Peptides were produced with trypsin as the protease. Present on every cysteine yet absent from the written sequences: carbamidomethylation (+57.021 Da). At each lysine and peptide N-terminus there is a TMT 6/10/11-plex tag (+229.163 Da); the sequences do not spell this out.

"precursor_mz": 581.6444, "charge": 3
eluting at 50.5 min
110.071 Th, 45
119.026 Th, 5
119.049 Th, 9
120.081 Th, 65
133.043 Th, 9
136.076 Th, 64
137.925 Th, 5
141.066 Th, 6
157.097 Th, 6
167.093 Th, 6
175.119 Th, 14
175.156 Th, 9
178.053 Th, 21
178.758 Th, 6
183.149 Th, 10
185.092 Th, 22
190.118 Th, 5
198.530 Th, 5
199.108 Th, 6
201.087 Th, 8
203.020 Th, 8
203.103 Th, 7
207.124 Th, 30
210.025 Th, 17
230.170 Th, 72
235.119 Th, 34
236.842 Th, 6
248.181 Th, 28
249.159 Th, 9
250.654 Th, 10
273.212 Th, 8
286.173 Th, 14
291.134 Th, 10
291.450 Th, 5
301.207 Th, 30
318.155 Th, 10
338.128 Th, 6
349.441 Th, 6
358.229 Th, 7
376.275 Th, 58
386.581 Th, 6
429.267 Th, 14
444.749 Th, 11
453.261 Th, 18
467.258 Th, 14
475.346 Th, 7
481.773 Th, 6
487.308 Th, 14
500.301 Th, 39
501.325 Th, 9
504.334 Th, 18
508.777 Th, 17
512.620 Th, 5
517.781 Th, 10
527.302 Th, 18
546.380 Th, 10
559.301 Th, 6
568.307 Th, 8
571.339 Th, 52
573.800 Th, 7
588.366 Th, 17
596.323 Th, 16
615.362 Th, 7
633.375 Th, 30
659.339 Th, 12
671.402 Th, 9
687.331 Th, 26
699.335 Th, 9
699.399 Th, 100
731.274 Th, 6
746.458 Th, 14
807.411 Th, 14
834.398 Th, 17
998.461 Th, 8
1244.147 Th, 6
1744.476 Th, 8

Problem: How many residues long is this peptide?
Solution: The peptide has 10 residues.

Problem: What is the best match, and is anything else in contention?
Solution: APECFYIEQK
Certainty: firm, 99%

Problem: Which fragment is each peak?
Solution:
* 120.08 = F immonium
* 133.04 = C(cam) immonium
* 136.08 = Y immonium
* 230.17 = whole tag
* 273.21 = a1
* 301.21 = b1
* 376.28 = y1
* 487.31 = y2-NH3
* 504.33 = y2
* 527.30 = b3
* 615.36 = y3-H2O
* 633.38 = y3
* 659.34 = a4
* 687.33 = b4
* 746.46 = y4
* 834.40 = b5

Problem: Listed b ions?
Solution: b1, b3, b4 and b5.

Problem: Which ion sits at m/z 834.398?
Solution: The peak at m/z 834.398 comes from b5, that is, the first 5 residues (APECF), charge 1+.

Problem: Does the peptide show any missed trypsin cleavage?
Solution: Missed sites: 0.